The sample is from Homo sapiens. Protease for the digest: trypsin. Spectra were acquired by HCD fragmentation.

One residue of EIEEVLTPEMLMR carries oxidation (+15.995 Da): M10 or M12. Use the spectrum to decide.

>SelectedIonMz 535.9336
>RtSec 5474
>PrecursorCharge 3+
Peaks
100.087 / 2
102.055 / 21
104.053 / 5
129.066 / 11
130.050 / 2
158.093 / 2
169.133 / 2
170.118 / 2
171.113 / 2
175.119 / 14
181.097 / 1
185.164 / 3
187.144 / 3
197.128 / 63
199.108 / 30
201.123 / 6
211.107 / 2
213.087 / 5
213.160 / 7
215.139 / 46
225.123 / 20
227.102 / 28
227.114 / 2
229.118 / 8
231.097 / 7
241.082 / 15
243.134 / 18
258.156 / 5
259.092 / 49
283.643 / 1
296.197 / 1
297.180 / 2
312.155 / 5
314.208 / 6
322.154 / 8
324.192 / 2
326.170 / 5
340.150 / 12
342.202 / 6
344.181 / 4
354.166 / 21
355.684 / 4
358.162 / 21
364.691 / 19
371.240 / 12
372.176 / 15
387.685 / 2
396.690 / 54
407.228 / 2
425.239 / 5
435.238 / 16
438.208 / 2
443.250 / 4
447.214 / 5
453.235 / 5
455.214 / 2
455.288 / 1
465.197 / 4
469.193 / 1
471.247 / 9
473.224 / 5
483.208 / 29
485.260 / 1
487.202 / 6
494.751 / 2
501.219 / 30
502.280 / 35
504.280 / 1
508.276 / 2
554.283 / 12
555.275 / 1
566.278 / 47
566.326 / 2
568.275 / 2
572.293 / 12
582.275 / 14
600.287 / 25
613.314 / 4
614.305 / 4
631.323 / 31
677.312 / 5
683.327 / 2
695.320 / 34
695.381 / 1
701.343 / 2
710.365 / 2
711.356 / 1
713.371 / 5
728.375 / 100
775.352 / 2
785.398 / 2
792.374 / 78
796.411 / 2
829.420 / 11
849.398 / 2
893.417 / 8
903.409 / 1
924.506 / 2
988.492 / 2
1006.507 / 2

The ion evidence from y2 at 322.154 and y3 at 435.238 matches a modified M12 and not a modification on M10. Site = M12; peptide = EIEEVLTPEMLM(+15.99)R.

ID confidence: firm, 99%
Fragment annotation: y6-CH4SO = 728.375, y6 = 792.374, y6++ = 396.690, int EE = 259.092, y4 = 566.278, a2 = 215.139, y4-CH4SO = 502.280, y5 = 695.320, y5-CH4SO = 631.323, int TP = 199.108, b4 = 501.219, b4-H2O = 483.208, int PE = 227.102, b5 = 600.287, b3-H2O = 354.166, a1 = 102.055, int EEV = 358.162, b2-H2O = 225.123, y6-CH4SO++ = 364.691, b2 = 243.134, y3 = 435.238, int EE-H2O = 241.082, b3 = 372.176, y1 = 175.119, b5-H2O = 582.275, a5 = 572.293, int EEV-H2O = 340.150, y3-CH4SO = 371.240, y7-CH4SO = 829.420, int IEEV = 471.247, y7 = 893.417, int EV = 229.118, y2 = 322.154, int EE-CO = 231.097, int VL = 213.160, int EVL = 342.202, int EV-CO = 201.123, int VLT = 314.208, y2-CH4SO = 258.156, y7++ = 447.214, a4 = 473.224, b6 = 713.371, y5-H2O = 677.312, M immonium = 104.053, int EVLT = 443.250, a3 = 344.181, int VL-CO = 185.164, int EV-H2O = 211.107, y7-H2O++ = 438.208, y8 = 1006.507, int TP-CO = 171.113, y6-H2O++ = 387.685, b7-H2O = 796.411, y6-NH3 = 775.352, y8-H2O = 988.492, y1-NH3 = 158.093, int EVL-H2O = 324.192, y8-H2O++ = 494.751, int VLT-H2O = 296.197, int TP-H2O = 181.097, y4++ = 283.643